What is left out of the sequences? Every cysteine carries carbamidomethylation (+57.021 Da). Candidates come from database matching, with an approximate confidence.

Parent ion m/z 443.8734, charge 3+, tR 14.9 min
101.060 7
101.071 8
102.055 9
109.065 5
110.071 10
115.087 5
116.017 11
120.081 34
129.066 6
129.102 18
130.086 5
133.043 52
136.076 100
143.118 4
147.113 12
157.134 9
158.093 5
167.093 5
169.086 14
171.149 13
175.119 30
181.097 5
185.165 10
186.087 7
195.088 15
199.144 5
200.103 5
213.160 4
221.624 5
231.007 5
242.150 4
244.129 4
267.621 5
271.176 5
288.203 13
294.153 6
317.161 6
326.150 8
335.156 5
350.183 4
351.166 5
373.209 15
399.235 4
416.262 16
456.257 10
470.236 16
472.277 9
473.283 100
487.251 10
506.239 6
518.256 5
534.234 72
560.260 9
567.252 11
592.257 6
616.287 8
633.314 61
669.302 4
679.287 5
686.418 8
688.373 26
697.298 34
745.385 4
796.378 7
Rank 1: M(ox)RTEYCGQLR
Est. probability: 0.99
Alternative assignments: nothing close
PTMs: oxidation on M1
Elemental formula: C53H88N18O18S2
Theoretical neutral mass: 1328.5965 Da
Precursor error: +1.4 ppm
Backbone bonds with an ion: 6 of 9
Neutral mass: 1328.598 Da
Order not shown by the fragments: M1-E4
Peak annotations: imm(Q) (101.071); imm(E) (102.055); imm(C(cam)) (133.043); imm(Y) (136.076); y1-NH3 (158.093); y1 (175.119); int GQ (186.087); int QL (242.150); b4++ (267.621); y2-NH3 (271.176); y2 (288.203); y5++ (317.161); y3-NH3 (399.235); y3 (416.262); y4-NH3 (456.257); b4-CH4SO (470.236); y4 (473.283); a4 (506.239); b4 (534.234); y5-NH3 (616.287); y5 (633.314); a5 (669.302); b5-H2O (679.287); b5 (697.298); y6 (796.378)

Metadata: Proteolysis: trypsin. MS/MS on Orbitrap Exploris 480, fragmentation by HCD.